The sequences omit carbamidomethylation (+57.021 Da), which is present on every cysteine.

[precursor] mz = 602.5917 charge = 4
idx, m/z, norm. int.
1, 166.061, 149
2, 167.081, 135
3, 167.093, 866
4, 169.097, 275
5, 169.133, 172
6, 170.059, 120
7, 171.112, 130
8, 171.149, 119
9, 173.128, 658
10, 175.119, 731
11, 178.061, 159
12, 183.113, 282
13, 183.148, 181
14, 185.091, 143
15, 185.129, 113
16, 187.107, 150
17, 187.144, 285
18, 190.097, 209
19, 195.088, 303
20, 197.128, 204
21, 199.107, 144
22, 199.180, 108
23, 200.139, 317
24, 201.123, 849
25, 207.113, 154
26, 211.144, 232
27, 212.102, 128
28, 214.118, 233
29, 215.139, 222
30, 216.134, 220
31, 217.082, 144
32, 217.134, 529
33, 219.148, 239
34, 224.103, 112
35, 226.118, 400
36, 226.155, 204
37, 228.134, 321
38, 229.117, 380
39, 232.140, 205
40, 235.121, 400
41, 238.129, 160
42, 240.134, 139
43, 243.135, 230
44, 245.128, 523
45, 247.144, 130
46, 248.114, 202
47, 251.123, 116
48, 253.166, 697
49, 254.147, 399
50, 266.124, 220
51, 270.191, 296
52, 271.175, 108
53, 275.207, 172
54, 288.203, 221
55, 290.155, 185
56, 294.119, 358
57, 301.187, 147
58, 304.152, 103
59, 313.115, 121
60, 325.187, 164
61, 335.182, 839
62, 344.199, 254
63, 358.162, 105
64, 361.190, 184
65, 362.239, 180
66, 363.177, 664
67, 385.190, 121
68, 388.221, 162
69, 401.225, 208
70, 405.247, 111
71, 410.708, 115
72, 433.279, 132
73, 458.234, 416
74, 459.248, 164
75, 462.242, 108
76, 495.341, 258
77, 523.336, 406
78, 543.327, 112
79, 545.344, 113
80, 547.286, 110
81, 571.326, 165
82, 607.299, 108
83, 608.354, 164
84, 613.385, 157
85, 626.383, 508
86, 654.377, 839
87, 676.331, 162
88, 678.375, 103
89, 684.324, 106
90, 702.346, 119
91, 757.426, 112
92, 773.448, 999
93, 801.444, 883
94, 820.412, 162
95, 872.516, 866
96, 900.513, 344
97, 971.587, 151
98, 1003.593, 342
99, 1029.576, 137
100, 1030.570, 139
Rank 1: unidentified

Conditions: Peptides were produced with trypsin as the protease. Fragmentation was carried out by HCD.